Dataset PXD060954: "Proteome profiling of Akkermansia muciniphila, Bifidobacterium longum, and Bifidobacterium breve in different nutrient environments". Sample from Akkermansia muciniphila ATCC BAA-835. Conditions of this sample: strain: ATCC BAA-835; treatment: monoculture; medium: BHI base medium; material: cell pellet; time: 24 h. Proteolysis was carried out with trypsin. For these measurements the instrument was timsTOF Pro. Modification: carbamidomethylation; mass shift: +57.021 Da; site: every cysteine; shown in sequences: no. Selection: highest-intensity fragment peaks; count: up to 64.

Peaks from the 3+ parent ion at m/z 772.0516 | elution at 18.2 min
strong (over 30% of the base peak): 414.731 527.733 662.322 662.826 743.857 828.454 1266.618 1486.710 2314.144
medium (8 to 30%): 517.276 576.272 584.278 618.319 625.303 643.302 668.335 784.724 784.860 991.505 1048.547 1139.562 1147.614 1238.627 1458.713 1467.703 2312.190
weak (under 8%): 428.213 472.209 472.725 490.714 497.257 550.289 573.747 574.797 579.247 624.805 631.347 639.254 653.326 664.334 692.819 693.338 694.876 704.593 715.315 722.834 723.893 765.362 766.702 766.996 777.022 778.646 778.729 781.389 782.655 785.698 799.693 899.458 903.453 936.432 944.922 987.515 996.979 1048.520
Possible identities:
#1 GGQATYHGPGQLVGYPITDLNR (prob. 90%)
Calculated mass: 2313.1502 Da
Mass error: -7.4 ppm
Source protein: Octanoyltransferase (lipB, B2UPW7)
Position in protein: 72-93
Organism: Akkermansia muciniphila
Observed mass: 2313.133 Da
Order taken from the database: G1-H7, G8-G10, P16-I17, D19-R22
Assignments: 517.276 = y4, 618.319 = y5 +T, 828.454 = y7 +PI, 414.731 = y7^2, 991.505 = y8 +Y, 1048.547 = y9 +G, 1147.614 = y10 +V, 694.876 = y12^2 +QL, 715.315 = b7, 527.733 = b11^2, 584.278 = b12^2 +L, 1266.618 = b13 +V, 662.322 = b14^2 +G, 1486.710 = b15 +Y, 743.857 = b15^2, 899.458 = b18^2 +PIT, 624.805 = b13-H2O^2, 625.303 = b13-NH3^2, 653.326 = b14-H2O^2, 1238.627 = a13, 1458.713 = a15, 2314.144 = prec, 662.826 = b14^2 13C